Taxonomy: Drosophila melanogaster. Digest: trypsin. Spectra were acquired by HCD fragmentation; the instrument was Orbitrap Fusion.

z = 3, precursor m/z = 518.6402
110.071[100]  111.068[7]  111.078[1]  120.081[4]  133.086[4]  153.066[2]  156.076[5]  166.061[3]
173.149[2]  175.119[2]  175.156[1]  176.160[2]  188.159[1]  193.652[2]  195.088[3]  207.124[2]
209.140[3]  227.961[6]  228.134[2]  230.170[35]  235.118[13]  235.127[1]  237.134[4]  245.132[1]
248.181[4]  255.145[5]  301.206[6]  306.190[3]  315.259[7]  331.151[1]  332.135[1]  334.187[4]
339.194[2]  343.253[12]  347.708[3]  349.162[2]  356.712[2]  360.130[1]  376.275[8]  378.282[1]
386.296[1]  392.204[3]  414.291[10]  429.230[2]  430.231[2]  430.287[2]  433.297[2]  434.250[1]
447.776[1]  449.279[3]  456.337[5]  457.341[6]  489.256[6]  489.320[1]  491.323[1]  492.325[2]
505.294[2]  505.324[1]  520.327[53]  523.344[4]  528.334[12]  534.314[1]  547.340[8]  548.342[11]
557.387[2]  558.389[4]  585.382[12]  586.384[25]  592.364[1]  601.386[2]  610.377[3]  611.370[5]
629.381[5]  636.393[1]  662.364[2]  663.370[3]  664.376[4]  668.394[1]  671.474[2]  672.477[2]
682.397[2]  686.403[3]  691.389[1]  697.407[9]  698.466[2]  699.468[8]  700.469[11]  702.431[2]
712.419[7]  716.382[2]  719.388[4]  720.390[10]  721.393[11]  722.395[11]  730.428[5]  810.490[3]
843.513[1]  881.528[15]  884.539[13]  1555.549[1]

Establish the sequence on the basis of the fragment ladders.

A precursor at m/z 518.6402 with charge 3+ means a neutral mass of 1552.899 Da.

y ladder, read from the C-terminal end, beginning with water plus a proton (19.018):
y1 376.275: +357.257 = K(+229.16)
y2 433.297: +57.022 = G
y? 547.340: +114.043 = perhaps N, or G + G
y? 662.364: +115.024 = D
y? 719.388: +57.024 = G
The gap from the last y ion to the whole peptide (MH+) is 834.52, which corresponds to an unassigned stretch

The b ladder begins at 1.007 (a proton) and is read from the N-terminus:
b1 343.253: +342.246 = L/I with the terminal +229.16
b2 456.337: +113.084 = L/I
b3 585.382: +129.045 = E
b4 698.466: +113.084 = L/I

Given the precursor mass, the b ion at 698.466 and the y ion at 719.388 break bonds that are 137.06 apart: H

Together the steps give (tmt)-LLELHGD<gap 114.043>GK(tmt), with each open stretch written as its mass. Each L may be isoleucine.

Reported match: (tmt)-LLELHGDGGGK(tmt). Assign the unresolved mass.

The gap of 114.043 is GG, calculated 114.043.
Total: 1552.898 Da calculated, 1552.899 Da from the precursor.

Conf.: very high
Assigned peaks: 110.07 is Imm-H; 230.17 is intact tag; 315.26 is a1; 343.25 is b1; 376.28 is y1; 433.30 is y2; 456.34 is b2; 547.34 is y4; 557.39 is a3; 585.38 is b3; 662.36 is y5; 698.47 is b4; 719.39 is y6